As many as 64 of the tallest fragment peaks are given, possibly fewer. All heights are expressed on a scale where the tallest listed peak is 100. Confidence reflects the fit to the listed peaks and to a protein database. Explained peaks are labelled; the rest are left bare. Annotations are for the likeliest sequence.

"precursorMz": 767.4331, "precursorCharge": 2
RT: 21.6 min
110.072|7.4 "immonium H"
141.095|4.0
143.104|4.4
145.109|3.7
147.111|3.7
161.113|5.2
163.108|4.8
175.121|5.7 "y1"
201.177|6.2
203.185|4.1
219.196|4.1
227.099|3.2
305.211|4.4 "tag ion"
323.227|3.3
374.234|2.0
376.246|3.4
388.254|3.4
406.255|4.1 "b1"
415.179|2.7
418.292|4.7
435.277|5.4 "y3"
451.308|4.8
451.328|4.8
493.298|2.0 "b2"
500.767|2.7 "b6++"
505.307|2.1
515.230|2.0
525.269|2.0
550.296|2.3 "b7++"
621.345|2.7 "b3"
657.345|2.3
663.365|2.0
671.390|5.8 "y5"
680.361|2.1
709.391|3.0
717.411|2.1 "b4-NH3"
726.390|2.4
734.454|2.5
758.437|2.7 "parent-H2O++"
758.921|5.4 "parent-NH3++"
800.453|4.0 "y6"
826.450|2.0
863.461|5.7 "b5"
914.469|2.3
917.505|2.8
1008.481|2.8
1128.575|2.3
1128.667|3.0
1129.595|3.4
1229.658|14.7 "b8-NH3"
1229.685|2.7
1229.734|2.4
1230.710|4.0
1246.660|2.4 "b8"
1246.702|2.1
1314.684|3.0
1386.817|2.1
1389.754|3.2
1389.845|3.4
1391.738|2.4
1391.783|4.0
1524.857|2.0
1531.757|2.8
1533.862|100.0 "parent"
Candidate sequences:
#1 [iTRAQ8plex]-TSQLEHVFIR - 99%
Formula: C62[13C]7H112N19[15N]O19; Monoisotopic mass: 1532.8618 Da; Intensity explained: 55%; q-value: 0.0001; Order taken from the database: none

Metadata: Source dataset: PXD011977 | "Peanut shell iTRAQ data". Species sampled: Arachis hypogaea. Sample details: run type: fraction series; material: shell; extract: high-pH reversed-phase peptide fraction; itraq channels: mixed treatment conditions. Protein cleavage by trypsin. Spectra were acquired on TripleTOF 5600.